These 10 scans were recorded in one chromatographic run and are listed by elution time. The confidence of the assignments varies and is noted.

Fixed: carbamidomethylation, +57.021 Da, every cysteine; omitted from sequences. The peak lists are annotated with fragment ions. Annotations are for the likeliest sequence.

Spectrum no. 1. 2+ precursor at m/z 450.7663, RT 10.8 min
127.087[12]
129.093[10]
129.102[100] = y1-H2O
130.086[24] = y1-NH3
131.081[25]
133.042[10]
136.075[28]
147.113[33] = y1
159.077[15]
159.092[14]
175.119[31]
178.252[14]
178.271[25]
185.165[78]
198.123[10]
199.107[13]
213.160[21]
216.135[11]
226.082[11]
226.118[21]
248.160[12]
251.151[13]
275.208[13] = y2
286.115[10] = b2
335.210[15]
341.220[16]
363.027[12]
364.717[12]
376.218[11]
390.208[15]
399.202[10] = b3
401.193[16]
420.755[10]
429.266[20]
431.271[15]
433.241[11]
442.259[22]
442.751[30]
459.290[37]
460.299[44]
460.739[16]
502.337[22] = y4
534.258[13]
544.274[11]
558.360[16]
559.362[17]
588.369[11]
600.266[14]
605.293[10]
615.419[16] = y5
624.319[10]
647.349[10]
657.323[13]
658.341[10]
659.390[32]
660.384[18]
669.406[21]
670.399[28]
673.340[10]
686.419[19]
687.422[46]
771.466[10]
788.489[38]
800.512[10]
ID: [Carbamyl]-NQLVQKK
Certainty: 0.35

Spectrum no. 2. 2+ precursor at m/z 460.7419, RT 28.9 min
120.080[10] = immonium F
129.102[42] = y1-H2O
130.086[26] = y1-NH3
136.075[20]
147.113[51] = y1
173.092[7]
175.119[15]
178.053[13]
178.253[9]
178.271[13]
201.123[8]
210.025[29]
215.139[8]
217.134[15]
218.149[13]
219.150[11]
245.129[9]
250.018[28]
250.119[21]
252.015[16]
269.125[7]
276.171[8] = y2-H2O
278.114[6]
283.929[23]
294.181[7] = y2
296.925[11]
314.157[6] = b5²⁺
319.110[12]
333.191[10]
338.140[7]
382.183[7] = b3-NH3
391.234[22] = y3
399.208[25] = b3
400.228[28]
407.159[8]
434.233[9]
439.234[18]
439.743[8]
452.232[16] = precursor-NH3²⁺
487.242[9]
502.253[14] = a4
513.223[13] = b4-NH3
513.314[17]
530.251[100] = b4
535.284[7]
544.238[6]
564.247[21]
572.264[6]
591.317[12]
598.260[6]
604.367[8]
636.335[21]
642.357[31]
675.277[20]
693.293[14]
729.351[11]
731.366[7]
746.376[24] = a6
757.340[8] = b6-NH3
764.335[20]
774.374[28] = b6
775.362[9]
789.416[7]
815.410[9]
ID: [Carbamyl]-RQAMPFK
Certainty: 0.85
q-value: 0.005

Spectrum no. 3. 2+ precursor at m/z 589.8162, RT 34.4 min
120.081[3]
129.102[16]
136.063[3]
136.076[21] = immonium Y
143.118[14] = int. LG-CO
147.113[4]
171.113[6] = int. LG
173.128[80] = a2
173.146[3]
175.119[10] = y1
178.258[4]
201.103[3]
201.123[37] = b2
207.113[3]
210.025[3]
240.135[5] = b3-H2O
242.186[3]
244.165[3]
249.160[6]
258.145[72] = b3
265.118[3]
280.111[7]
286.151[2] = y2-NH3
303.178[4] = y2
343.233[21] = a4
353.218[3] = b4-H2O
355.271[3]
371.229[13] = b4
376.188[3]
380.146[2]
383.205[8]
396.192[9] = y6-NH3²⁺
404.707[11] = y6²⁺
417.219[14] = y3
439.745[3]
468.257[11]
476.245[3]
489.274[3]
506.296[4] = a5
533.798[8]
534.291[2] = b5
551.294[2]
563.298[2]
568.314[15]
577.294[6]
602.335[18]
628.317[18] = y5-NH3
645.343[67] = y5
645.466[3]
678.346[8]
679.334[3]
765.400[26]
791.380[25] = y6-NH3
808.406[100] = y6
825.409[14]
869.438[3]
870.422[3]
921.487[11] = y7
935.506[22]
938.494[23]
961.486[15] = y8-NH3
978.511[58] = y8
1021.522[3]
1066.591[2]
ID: SLGLYGK[Carbamyl]NQR
Certainty: 0.90
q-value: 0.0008

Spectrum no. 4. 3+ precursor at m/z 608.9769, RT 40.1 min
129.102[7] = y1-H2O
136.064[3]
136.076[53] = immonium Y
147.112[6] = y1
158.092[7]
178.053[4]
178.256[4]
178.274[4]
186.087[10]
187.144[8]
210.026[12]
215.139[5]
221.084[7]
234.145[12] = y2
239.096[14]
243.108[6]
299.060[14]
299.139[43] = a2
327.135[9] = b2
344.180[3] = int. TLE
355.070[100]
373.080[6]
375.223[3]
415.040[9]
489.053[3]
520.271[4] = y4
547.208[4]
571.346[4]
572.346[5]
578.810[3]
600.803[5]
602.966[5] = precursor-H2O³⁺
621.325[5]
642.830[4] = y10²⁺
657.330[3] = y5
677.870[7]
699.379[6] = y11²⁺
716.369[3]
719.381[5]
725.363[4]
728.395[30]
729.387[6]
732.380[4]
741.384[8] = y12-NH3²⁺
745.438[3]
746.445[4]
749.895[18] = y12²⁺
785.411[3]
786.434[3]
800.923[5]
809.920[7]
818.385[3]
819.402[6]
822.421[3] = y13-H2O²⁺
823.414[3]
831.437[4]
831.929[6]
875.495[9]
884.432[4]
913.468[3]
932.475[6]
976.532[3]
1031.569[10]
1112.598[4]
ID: YYTLEEIQKHK[Carbamyl]DSK
Certainty: 0.85
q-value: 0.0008

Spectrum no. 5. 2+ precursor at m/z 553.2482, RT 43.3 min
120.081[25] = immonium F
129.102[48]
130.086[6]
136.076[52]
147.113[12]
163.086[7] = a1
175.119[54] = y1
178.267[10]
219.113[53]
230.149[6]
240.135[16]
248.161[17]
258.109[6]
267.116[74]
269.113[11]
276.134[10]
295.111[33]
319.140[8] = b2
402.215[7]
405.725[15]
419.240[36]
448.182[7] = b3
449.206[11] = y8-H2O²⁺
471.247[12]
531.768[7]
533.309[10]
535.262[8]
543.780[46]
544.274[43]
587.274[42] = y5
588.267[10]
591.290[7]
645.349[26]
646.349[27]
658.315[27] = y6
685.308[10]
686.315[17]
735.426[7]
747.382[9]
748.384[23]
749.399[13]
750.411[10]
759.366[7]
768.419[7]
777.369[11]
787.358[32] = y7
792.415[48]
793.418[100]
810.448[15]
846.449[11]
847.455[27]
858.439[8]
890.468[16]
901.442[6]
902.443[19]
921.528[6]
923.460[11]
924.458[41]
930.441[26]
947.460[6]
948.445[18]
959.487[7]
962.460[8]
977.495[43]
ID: [Carbamyl]-FQEAPEEGR
Certainty: 0.85
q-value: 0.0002

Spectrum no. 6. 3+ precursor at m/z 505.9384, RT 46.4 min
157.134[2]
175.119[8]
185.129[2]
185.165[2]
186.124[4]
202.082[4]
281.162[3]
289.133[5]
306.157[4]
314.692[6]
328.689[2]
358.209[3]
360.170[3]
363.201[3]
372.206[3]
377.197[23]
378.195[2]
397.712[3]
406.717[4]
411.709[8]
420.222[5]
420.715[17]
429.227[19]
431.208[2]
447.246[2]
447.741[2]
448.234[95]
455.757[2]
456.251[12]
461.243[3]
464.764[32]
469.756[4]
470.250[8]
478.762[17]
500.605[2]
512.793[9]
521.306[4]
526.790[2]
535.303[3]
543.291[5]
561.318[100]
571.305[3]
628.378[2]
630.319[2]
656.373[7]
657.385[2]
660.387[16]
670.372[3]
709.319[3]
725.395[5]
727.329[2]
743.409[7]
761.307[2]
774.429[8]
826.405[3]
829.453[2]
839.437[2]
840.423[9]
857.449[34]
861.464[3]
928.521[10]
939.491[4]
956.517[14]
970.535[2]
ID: no confident match

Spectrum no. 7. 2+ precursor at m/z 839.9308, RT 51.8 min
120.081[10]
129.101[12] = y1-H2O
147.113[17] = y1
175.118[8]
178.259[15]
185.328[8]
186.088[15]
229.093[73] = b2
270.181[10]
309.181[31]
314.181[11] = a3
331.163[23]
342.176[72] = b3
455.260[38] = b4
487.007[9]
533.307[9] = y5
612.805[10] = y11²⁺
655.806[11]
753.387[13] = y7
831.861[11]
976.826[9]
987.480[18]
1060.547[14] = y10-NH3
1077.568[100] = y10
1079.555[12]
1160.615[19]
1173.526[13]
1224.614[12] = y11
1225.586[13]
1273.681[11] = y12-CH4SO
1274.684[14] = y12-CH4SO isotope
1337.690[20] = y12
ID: [Carbamyl]-GQILM[Oxidation]PNIGYGSNKK
Certainty: 0.90
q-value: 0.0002

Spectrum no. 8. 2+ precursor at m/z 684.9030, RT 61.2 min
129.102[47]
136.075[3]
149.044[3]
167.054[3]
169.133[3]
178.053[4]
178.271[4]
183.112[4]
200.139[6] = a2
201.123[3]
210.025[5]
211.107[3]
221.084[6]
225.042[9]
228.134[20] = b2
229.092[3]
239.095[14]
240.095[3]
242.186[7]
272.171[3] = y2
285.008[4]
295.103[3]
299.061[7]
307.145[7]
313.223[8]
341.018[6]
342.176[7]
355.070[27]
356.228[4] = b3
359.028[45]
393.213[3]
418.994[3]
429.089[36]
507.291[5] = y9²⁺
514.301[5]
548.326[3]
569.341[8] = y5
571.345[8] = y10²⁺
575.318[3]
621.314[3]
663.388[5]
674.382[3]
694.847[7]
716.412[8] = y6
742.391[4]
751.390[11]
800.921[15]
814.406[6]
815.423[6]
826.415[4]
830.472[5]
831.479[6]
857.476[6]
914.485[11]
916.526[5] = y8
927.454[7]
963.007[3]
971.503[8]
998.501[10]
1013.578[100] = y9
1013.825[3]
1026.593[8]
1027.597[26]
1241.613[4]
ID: [Carbamyl]-ALKPTVFPTVPR
Certainty: 0.70

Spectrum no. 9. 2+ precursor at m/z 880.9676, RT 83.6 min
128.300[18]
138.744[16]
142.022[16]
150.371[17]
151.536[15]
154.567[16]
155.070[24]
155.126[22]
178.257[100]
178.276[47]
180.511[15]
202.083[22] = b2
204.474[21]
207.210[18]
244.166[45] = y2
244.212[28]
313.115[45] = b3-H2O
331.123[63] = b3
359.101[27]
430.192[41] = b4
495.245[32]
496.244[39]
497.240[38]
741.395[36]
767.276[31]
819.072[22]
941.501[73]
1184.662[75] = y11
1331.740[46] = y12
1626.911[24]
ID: [Carbamyl]-GTEVFPMLGSVLKDPK
Certainty: 0.35

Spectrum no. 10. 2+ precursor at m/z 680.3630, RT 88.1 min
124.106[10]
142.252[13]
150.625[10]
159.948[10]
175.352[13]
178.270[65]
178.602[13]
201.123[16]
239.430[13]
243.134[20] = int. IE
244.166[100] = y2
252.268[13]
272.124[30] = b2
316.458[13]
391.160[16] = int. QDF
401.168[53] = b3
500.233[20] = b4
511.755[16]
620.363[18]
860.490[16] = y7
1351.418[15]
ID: [Carbamyl]-DIEVQDFLIPK
Certainty: 0.40

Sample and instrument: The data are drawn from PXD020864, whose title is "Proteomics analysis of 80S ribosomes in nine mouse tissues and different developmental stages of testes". The sample derives from Mus musculus. Sample conditions: material: liver; time: adult; extract: 80S ribosome (monosome) proteins. Protein cleavage by trypsin. Run on Orbitrap Fusion Lumos, fragmented with HCD.